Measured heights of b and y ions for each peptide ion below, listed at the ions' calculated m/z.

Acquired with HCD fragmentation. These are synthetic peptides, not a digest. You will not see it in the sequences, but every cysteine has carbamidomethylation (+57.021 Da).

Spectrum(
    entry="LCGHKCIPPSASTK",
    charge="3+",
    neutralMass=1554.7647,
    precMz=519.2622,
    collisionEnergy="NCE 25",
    masses=[147.113, 274.122, 344.187, 378.668, 435.210, 468.202, 483.736, 493.262, 544.792, 590.314, 596.297, 641.832, 687.367, 721.848, 756.328, 869.412],
    heights=[0.09, 0.08, 0.99, 0.18, 0.78, 0.02, 0.29, 0.06, 0.05, 0.51, 0.07, 0.30, 1.00, 0.26, 0.12, 0.27],
    annotation=["y1", "b2", "y7²⁺", "b6²⁺", "b7²⁺", "b4", "b8²⁺", "y5", "y10²⁺", "y6", "b5", "y12²⁺", "y7", "y13²⁺", "b6", "b7"]
)

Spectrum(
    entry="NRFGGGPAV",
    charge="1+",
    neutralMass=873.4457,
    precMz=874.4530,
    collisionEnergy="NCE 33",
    masses=[271.151, 286.176, 343.198, 589.284, 604.309, 757.374],
    heights=[1.00, 0.96, 0.64, 0.72, 0.55, 0.52],
    annotation=["b2", "y3", "y4", "b6", "y7", "b8"]
)

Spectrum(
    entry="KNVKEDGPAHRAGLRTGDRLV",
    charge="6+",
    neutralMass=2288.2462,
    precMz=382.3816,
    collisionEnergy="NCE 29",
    masses=[118.086, 342.214, 353.209, 357.693, 386.203, 387.271, 405.242, 450.929, 470.248, 474.608, 502.298, 506.959, 525.966, 529.309, 559.320, 564.308, 599.351, 607.322, 660.367, 788.445],
    heights=[0.07, 0.11, 0.04, 0.05, 0.08, 0.03, 0.13, 0.92, 0.05, 1.00, 0.03, 0.27, 0.21, 0.07, 0.03, 0.15, 0.05, 0.10, 0.03, 0.01],
    annotation=["y1", "b3", "y10³⁺", "b6²⁺", "b7²⁺", "y3", "y11³⁺", "y12³⁺", "b9²⁺", "y13³⁺", "y4", "y14³⁺", "y15³⁺", "y10²⁺", "y5", "y16³⁺", "b5", "y17³⁺", "y6", "y15²⁺"]
)

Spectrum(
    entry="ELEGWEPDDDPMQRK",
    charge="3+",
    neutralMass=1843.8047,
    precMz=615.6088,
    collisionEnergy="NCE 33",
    masses=[147.113, 216.140, 243.134, 303.214, 330.187, 387.700, 431.272, 445.213, 502.727, 551.253, 562.313, 615.775, 659.366, 708.814, 737.325, 774.393, 801.846, 889.420, 1004.447, 1101.499, 1230.542],
    heights=[0.07, 0.08, 0.13, 0.04, 0.24, 0.07, 0.08, 0.08, 0.06, 0.85, 0.08, 0.09, 1.00, 0.01, 0.09, 0.14, 0.04, 0.10, 0.09, 0.47, 0.02],
    annotation=["y1", "y3²⁺", "b2", "y2", "y5²⁺", "y6²⁺", "y3", "y7²⁺", "y8²⁺", "y9²⁺", "y4", "y10²⁺", "y5", "y11²⁺", "y12²⁺", "y6", "y13²⁺", "y7", "y8", "y9", "y10"]
)